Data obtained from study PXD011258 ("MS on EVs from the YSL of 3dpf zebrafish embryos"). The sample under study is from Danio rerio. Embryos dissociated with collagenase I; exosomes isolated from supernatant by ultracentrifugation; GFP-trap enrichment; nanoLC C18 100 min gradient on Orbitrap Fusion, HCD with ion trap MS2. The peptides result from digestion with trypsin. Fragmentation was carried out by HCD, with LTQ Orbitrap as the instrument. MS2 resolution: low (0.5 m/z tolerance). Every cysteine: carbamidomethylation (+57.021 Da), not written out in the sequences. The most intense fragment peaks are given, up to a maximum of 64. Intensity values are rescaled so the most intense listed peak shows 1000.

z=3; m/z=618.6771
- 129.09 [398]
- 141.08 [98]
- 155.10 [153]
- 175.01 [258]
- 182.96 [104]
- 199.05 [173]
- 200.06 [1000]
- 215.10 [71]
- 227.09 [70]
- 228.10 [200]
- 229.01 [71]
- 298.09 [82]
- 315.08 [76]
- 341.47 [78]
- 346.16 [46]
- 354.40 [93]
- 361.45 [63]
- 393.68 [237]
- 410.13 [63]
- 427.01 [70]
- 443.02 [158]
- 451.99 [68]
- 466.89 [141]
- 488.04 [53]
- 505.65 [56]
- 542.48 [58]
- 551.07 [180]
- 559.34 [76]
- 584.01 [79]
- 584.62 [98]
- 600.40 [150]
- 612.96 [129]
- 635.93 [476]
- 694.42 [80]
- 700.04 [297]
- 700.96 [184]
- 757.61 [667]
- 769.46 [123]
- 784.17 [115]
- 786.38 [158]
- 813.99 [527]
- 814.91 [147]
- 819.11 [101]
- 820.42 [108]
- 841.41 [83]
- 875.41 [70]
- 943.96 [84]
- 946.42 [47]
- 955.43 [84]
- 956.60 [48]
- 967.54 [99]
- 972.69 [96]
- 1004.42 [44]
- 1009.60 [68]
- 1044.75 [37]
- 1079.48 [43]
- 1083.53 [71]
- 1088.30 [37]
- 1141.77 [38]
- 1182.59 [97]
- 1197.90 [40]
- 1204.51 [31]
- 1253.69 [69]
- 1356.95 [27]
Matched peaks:
y1	175.01
y4	559.34
y6	786.38
y6^2	393.68
y8	972.69
y9^2	551.07
y10^2	600.40
y11^2	635.93
y12^2	700.04
y12^3	466.89
y13^2	757.61
y14^2	813.99
b2	228.10
y6-NH3	769.46
y8-NH3	955.43
y9-NH3	1083.53
y10-NH3	1182.59
y11-NH3	1253.69
a2	200.06
p-H2O^3	612.96
y8-NH3 13C	956.60
Assignment: NILDKAVQADQVVRER (99%)
PTMs: none | Monoisotopic mass: 1853.0119 Da | Error: -1.3 ppm | Explained intensity: 57% | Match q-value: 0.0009 | Species: Danio rerio